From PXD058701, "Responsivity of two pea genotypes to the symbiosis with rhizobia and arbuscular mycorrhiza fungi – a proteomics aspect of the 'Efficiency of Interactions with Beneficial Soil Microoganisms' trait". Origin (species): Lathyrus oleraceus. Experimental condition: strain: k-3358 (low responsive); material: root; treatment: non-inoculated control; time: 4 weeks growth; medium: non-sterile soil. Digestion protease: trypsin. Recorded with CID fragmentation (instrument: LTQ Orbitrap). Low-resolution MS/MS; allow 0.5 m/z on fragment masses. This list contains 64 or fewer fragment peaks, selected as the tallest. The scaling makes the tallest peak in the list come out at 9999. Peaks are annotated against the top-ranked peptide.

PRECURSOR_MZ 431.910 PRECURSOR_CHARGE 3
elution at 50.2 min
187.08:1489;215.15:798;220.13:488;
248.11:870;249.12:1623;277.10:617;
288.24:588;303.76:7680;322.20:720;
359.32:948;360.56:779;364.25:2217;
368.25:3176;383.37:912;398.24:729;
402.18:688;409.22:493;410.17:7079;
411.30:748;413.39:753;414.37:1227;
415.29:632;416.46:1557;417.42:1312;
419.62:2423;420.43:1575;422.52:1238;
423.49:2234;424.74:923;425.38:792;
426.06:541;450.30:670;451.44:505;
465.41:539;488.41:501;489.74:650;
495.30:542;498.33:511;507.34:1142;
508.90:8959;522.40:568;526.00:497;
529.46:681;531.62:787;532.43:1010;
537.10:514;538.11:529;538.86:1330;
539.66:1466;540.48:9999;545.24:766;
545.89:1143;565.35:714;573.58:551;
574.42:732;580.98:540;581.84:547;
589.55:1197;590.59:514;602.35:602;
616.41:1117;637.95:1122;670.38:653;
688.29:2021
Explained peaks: 187.08 a2; 215.15 b2; 288.24 a3; 303.76 y5(2+); 322.20 y2; 450.30 y3; 507.34 y4; 540.48 y9(2+); 688.29 b6
Best hit: TLTKEDVGKFR
Confidence: 99%
Calculated monoisotopic mass: 1292.7089 Da
Matched intensity: 27%
Bond coverage: 5 of 10
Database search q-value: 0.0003
From protein: Transmembrane 9 superfamily member (KIW84_013468, A0A9D5BKH2)
Species: Pisum sativum
Observed mass: 1292.708 Da
Order not shown by the fragments: T1-L2, T3-D6, F10-R11